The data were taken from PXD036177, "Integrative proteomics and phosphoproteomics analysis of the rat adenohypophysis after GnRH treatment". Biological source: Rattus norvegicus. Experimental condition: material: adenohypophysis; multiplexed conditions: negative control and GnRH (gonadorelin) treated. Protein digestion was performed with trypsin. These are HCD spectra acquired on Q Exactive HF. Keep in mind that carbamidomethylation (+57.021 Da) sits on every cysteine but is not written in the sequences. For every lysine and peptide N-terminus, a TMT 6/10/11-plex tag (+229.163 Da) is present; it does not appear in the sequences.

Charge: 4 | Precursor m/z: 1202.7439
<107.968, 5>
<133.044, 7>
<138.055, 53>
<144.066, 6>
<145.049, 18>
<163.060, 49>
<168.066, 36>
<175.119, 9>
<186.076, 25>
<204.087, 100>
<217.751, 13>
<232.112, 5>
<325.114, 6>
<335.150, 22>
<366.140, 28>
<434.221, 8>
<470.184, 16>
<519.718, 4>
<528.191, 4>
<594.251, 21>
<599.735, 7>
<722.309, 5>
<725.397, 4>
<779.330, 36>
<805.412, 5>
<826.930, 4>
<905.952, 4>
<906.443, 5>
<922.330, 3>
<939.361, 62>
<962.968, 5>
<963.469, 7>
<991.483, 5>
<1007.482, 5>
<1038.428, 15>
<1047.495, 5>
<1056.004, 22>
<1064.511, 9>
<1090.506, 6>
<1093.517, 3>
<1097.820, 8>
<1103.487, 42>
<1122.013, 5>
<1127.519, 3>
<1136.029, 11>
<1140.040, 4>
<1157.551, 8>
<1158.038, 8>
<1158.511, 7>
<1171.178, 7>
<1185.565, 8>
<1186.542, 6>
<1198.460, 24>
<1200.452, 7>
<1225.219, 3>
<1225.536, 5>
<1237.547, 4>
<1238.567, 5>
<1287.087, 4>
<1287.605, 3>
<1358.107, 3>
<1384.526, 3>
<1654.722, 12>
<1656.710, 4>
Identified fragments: 175.12 y1 +R | 335.15 y2 +C | 434.22 y3 +V | 594.25 y4 +C | 722.31 y5 +Q | 779.33 y6 +G | 939.36 y7 +C | 470.18 y7 2+ | 1038.43 y8 +V | 519.72 y8 2+ | 1198.46 y9 +C | 599.74 y9 2+ | 1384.53 y11 +GE | 922.33 y7-NH3 | 138.06 ox HexNAc fragment | 144.07 ox HexNAc fragment | 168.07 ox HexNAc-2H2O | 186.08 ox HexNAc-H2O | 204.09 ox HexNAc | 366.14 ox HexHexNAc | 528.19 ox Hex2HexNAc | 1103.49 Y1 3+ | 1171.18 Y2 3+ | 1654.72 Y1 2+ | 133.04 imm(C(cam))
Proposed sequence: KEN(HexNAc2Hex8)SSEICSNNGECVCGQCVCR, probability 0.90
Mods: an N-glycan of composition HexNAc2Hex8 on N3 | Elemental formula: C178[13C]8H309N39[15N]2O95S5 | Error: +0.9 ppm | Intensity explained: 66% | Order not shown by the fragments: K1-N11, G12-E13